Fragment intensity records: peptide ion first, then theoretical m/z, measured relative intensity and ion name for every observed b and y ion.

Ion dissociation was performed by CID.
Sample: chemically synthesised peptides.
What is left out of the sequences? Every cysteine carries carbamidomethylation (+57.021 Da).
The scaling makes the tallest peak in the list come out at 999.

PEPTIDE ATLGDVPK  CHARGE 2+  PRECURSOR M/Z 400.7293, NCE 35
173.092 300 b_2
244.166 80 y_2
286.176 30 b_3
314.687 130 y_6^2
343.234 40 y_3
365.211 60 y_7^2
458.261 40 y_4
515.282 380 y_5
557.293 50 b_6
628.366 999 y_6
729.414 20 y_7

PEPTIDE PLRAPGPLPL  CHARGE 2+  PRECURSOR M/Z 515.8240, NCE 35
211.144 10 b_2
229.155 629 y_2
345.208 20 b_7^2
367.245 40 b_3
401.750 110 b_8^2
438.282 90 b_4
439.292 30 y_4
450.277 260 b_9^2
592.357 20 b_6
593.366 60 y_6
664.403 20 y_7
689.409 20 b_7
802.493 999 b_8
820.504 40 y_8
899.546 10 b_9

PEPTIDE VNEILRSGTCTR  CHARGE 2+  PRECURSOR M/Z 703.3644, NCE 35
214.119 50 b_2
276.167 120 y_2
341.153 20 y_6^2
343.161 170 b_3
419.203 50 y_7^2
436.197 40 y_3
456.245 110 b_4
475.745 40 y_8^2
532.287 579 y_9^2
537.245 40 y_4
565.785 20 b_10^2
569.329 20 b_5
594.266 130 y_5
596.809 80 y_10^2
616.309 40 b_11^2
653.830 110 y_11^2
681.298 999 y_6
725.430 160 b_6
812.462 50 b_7
837.400 10 y_7
869.484 60 b_8
950.484 30 y_8
970.532 70 b_9
1063.568 10 y_9
1130.562 110 b_10
1231.610 110 b_11

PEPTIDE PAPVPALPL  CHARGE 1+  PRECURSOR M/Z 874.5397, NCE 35
266.150 10 b_3
365.218 170 b_4
510.329 300 y_5
533.308 60 b_6
646.392 999 b_7
706.450 140 y_7
743.445 20 b_8

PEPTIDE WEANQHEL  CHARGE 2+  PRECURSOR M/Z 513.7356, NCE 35
261.145 20 y_2
316.129 430 b_2
383.667 20 b_6^2
387.166 90 b_3
398.203 100 y_3
448.188 360 b_7^2
501.209 20 b_4
526.262 30 y_4
629.268 20 b_5
640.305 200 y_5
711.342 999 y_6
766.327 60 b_6
840.385 140 y_7
895.369 60 b_7

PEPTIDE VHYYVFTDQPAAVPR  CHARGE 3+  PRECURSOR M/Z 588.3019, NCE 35
237.135 10 b_2
272.172 140 y_2
305.687 500 y_6^2
369.716 30 y_7^2
371.240 140 y_3
400.198 10 b_3
405.203 10 b_6^2
427.230 40 y_8^2
442.277 210 y_4
455.727 70 b_7^2
477.754 70 y_9^2
513.314 370 y_5
551.288 50 y_10^2
563.261 70 b_4
577.269 629 b_9^2
610.367 999 y_6
625.796 90 b_10^2
661.314 120 b_11^2
662.330 190 b_5
696.833 200 b_12^2
738.426 80 y_7
746.367 230 b_13^2
763.886 10 y_13^2
809.398 190 b_6
853.453 20 y_8
910.446 120 b_7
1025.473 60 b_8
1153.531 250 b_9

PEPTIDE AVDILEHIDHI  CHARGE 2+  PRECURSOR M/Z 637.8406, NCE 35
269.161 70 y_2
286.140 360 b_3
382.190 40 y_6^2
384.188 30 y_3
399.224 220 b_4
438.732 100 y_7^2
495.274 190 y_8^2
497.272 20 y_4
503.764 30 b_9^2
512.308 170 b_5
552.788 569 y_9^2
572.293 30 b_10^2
602.322 80 y_10^2
641.350 30 b_6
763.373 879 y_6
876.457 999 y_7
989.541 120 y_8
1006.520 90 b_9
1104.568 230 y_9

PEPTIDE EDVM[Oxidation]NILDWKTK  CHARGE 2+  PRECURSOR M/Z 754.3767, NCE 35
245.077 60 b_2
248.160 120 y_2
344.145 110 b_3
376.255 10 y_3
395.727 20 y_6^2
452.269 10 y_7^2
491.181 380 b_4
509.290 30 y_8^2
562.335 50 y_4
582.808 360 y_9^2
605.224 140 b_5
630.800 60 b_10^2
632.342 719 y_10^2
677.362 440 y_5
681.324 130 b_11^2
689.855 260 y_11^2
718.308 200 b_6
790.446 50 y_6
831.392 20 b_7
903.530 30 y_7
946.419 20 b_8
1017.573 999 y_8
1132.498 10 b_9
1164.608 390 y_9
1260.593 150 b_10
1263.677 20 y_10
1361.641 180 b_11
1378.703 20 y_11

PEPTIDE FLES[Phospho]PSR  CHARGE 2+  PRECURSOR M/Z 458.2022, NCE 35
175.119 270 y_1
261.160 999 b_2
262.151 170 y_2
263.605 60 y_4^2
328.126 70 y_5^2
359.204 280 y_3
384.668 190 y_6^2
390.202 400 b_3
526.202 420 y_4
557.201 819 b_4
654.253 90 b_5
655.245 749 y_5
741.286 130 b_6
768.329 160 y_6

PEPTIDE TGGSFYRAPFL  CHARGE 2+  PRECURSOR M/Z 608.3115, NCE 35
216.098 30 b_3
279.170 80 y_2
303.130 90 b_4
376.223 509 y_3
385.185 10 b_7^2
420.704 30 b_8^2
447.260 290 y_4
450.198 160 b_5
457.250 40 y_7^2
469.230 170 b_9^2
500.766 50 y_8^2
529.277 500 y_9^2
542.764 989 b_10^2
557.788 140 y_10^2
603.361 120 y_5
766.425 839 y_6
769.363 400 b_7
840.400 999 b_8
913.493 470 y_7
937.453 30 b_9
1000.525 80 y_8
1057.547 90 y_9
1084.521 100 b_10
1114.568 10 y_10

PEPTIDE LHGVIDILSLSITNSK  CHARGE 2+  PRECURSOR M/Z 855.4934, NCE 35
251.150 210 b_2
308.172 180 b_3
348.188 60 y_3
407.240 260 b_4
431.263 20 b_8^2
449.235 250 y_4
474.779 10 b_9^2
520.324 350 b_5
562.320 230 y_5
574.837 20 b_11^2
595.835 20 y_11^2
631.379 20 b_12^2
635.351 330 b_6
649.352 699 y_6
652.377 10 y_12^2
681.903 10 b_13^2
701.911 20 y_13^2
730.422 50 y_14^2
738.925 50 b_14^2
748.435 629 b_7
762.436 390 y_7
782.441 70 b_15^2
798.951 739 y_15^2
849.468 490 y_8
861.519 160 b_8
948.551 200 b_9
962.552 619 y_9
1061.635 330 b_10
1075.636 380 y_10
1148.667 180 b_11
1190.663 619 y_11
1261.751 60 b_12
1303.747 739 y_12
1362.799 120 b_13
1402.815 100 y_13
1459.837 999 y_14
1476.842 30 b_14
1563.874 40 b_15

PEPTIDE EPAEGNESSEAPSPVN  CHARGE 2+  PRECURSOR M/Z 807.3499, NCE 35
329.182 242 y_3
416.214 30 y_4
427.182 10 b_4
513.267 736 y_5
584.304 565 y_6
598.247 20 b_6
713.346 40 y_7
727.289 111 b_7
814.321 10 b_8
887.411 71 y_9
901.353 61 b_9
1016.453 20 y_10
1030.396 595 b_10
1101.433 999 b_11
1187.517 20 y_12
1198.486 20 b_12
1285.518 373 b_13
1316.560 30 y_13
1481.639 61 b_15

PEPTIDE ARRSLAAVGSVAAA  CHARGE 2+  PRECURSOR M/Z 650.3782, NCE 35
228.146 20 b_2
232.129 20 y_3
331.198 10 y_4
363.722 30 b_7^2
384.247 40 b_3
413.256 60 b_8^2
418.230 30 y_5
441.767 60 b_9^2
471.279 70 b_4
475.251 20 y_6
485.283 190 b_10^2
534.817 290 b_11^2
536.809 30 y_12^2
570.336 879 b_12^2
574.320 40 y_7
584.363 70 b_5
605.854 719 b_13^2
614.860 999 y_13^2
716.394 20 y_9
726.437 40 b_7
825.505 20 b_8
829.478 20 y_10
882.527 20 b_9
916.510 10 y_11
969.559 20 b_10
1068.627 20 b_11
1072.611 50 y_12
1139.664 20 b_12